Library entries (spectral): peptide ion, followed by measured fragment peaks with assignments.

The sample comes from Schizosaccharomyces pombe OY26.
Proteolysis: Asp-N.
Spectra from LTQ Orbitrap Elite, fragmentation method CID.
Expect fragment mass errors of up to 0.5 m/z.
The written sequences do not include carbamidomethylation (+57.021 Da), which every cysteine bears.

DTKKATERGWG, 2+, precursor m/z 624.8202
230.29 5
257.18 4
327.27 6 b3-18
358.29 5
444.04 6
452.79 16 y8^2+
465.98 7
473.35 4 b4
475.29 12 y4
492.89 8
506.89 4
507.82 4
508.46 7
509.22 4
510.97 11
516.17 5
517.00 23 y9^2+
518.26 7
526.27 4 b5-18
527.17 6
529.80 5
531.03 6
533.43 5
534.87 4
538.41 4
544.22 5 b5
545.29 6
552.77 3
558.52 8 y10-18^2+
559.60 4
560.84 4
563.11 4
564.18 9
565.05 4
565.99 7
567.47 95 y10^2+
568.58 4
569.64 7
570.76 4
573.40 6
575.90 8
578.28 5
579.11 6
580.24 5
585.63 4
586.35 7 y5-18
587.43 25 b10^2+ or y5-17
589.18 10
592.26 4
593.67 6
594.56 5
598.45 4
705.35 44 y6
706.43 13 y6 iso1
732.59 4
758.55 4
776.40 100 y7
777.38 40 y7 iso1
778.45 9
886.61 5
887.54 5 y8-17
904.51 55 y8
905.44 29 y8 iso1
906.60 6
Reliability: very high

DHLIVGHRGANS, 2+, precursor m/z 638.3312
235.05 7 b2-18
251.16 6
253.01 46 b2
253.91 6
320.27 5
348.13 24 y4 or b3-18
349.15 6
366.18 94 b3
367.15 15 b3 iso1
451.20 12 a4
461.32 14 b4-18
464.49 5
465.53 7
479.26 41 b4
480.30 9 b4 iso1
497.02 8
504.15 17 y5
505.02 6 y5 iso1
507.29 5
519.69 6
523.92 7
524.78 13
529.07 12
535.01 7
541.96 6
546.37 6
551.25 7
560.26 7 b5-18
563.11 7
564.27 8
570.78 6
571.69 10
572.47 10
576.96 11
578.18 41 b5
579.25 12 b5 iso1
580.14 19
580.82 60 y11^2+
581.48 20
585.30 8
586.26 35 b11^2+
593.33 17
594.58 20
596.38 8
597.09 5
599.00 9
602.14 10
602.92 15
605.39 5
607.10 13
608.28 9
612.02 10
641.46 7
680.51 8
698.32 88 y7
699.32 34 y7 iso1
700.34 5
797.38 100 y8
798.45 38 y8 iso1
893.44 5 y9-17
910.51 67 y9
911.53 19 y9 iso1
1023.55 22 y10
1024.48 12 y10 iso1
Reliability: very high

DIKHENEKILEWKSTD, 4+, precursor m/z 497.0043
201.02 17
231.06 12
360.43 11
383.45 13
398.53 18
410.88 9
430.83 9
435.25 10
439.70 9
440.41 10
441.37 8
443.81 10
447.57 16
450.37 23 y4
452.99 9
455.40 11
456.53 8
458.40 8
459.60 28
461.01 8
464.04 22
464.99 8
467.05 20
467.89 16
468.55 100
470.49 9
471.73 13
514.40 8
518.68 8
527.05 8
529.46 12
533.81 8
540.71 16
543.84 18
544.94 14
546.46 9
547.88 13
549.55 11
551.68 8
553.40 11
554.40 13 b9^2+
555.51 23
557.24 15
560.64 15 y9^2+
563.14 9
569.39 9
570.39 10
572.91 20
575.27 8
577.51 11
580.74 13
585.62 10
586.59 70 y14^3+
590.06 13
596.36 10
611.87 10
618.27 17
628.03 8
636.29 25 y5
675.75 9
682.20 8 y11^2+
747.30 8 y6-18
765.31 9 y6
815.18 17 y13^2+
Reliability: very high

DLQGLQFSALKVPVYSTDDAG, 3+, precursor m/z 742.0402
346.24 9
576.53 7 y11^2+
602.22 10
641.51 10
650.72 13 b12^2+
651.44 26
675.46 12
693.50 9
699.53 7 b13^2+
703.87 12
704.81 10
710.16 7
712.66 10
716.69 8
749.78 22
757.12 7
773.85 7
778.32 6
780.33 8
783.00 6
785.47 12 y15^2+ or b7-17
793.59 7
794.98 33
799.60 6
803.85 7
808.60 12
818.40 7
821.66 8 b15-18^2+
823.75 11
824.82 8
826.78 11
827.42 18 y8
828.22 12
830.29 7
831.11 36
834.33 7
840.87 7
845.32 8
849.25 19
850.16 14
851.35 57
855.01 8
858.93 9
865.61 9
866.40 9
870.56 8
874.29 14 b16^2+
875.28 100
877.44 8
893.22 7
897.24 10
907.23 7
924.49 21 y9 or b17^2+
925.54 13
926.62 7
929.02 15
941.21 7
960.62 10 b9
961.50 9
982.81 7
998.81 7 y19^2+
1040.08 28
1040.82 16
1074.59 9
Reliability: very high

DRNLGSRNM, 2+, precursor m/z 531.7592
226.04 2
244.24 3
255.02 5 b2-17
272.02 3 b2
325.16 5
343.13 8
351.18 3
352.17 5
358.20 3 a3
369.11 4 b3-17
386.16 4 b3
391.89 3
400.52 20 b7^2+
408.39 4
409.03 23
417.13 3
419.03 2
428.35 3
436.03 4
438.16 3
439.20 3
440.25 3
442.13 3
443.23 3
448.98 6
451.13 4
456.23 13
457.12 8
457.98 27
465.54 9
466.49 41
471.14 3
472.46 3
473.95 15
474.58 100 y8^2+
479.99 2
486.99 3
490.94 5
492.18 3
492.94 3
496.18 11
499.11 5 b4
500.27 2
501.15 4
502.68 3
505.70 3
507.17 3 y4
556.28 4 b5
564.26 8 y5
565.17 3 y5 iso1
583.33 4
590.36 4
604.09 3
623.67 6
625.49 2
627.93 5
637.86 4
643.35 3 b6
661.12 14
677.27 3 y6
782.36 3 b7-17
791.34 6 y7
792.39 3 y7 iso1
897.42 3
Reliability: very high